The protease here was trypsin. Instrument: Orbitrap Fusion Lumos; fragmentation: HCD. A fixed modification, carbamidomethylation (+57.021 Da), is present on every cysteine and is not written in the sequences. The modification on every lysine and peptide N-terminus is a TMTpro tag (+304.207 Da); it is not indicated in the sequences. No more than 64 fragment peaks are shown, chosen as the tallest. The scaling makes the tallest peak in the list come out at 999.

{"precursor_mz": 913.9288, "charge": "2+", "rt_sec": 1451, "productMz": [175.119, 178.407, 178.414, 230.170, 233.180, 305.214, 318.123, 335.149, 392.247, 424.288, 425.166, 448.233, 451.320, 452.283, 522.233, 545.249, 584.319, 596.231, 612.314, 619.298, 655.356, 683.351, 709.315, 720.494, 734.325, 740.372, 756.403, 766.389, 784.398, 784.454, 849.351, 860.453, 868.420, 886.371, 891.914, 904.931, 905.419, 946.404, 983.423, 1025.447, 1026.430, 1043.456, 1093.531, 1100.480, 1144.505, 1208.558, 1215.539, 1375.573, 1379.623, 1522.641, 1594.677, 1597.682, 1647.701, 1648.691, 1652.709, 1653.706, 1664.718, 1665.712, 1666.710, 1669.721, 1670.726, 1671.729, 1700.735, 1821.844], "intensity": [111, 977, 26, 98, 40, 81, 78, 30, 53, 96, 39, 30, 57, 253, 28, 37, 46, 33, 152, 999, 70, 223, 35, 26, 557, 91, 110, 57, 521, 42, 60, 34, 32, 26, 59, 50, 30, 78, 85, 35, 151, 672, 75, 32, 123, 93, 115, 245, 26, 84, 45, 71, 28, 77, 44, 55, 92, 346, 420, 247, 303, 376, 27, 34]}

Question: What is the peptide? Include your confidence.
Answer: FCATPPDDGNLCR
How sure: high

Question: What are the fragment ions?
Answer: 175.119 y1; 305.214 cleaved tag; 318.123 y2-NH3; 335.149 y2; 424.288 a1; 425.166 int. PPDD; 448.233 y3; 452.283 b1; 522.233 y9++; 545.249 y4-NH3; 584.319 a2; 596.231 int. PPDDGN; 612.314 b2; 619.298 y5; 655.356 a3; 683.351 b3; 734.325 y6; 756.403 a4; 766.389 b4-H2O; 784.398 b4; 849.351 y7; 904.931 p-H2O++; 905.419 p-NH3++; 946.404 y8; 1025.447 y9-H2O; 1026.430 y9-NH3; 1043.456 y9; 1093.531 b7; 1144.505 y10; 1208.558 b8; 1215.539 y11; 1375.573 y12; 1379.623 b10

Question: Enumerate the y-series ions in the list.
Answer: y1, y2, y3, y5, y6, y7, y8, y9, y10, y11 and y12.

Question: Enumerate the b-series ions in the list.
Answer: b1, b2, b3, b4, b7, b8 and b10.

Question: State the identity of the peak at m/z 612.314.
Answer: m/z 612.314 represents b2, namely the first 2 residues (FC), charge 1+.

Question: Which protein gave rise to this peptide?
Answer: Sorbitol dehydrogenase (SORD, Q00796), residues 119 to 131.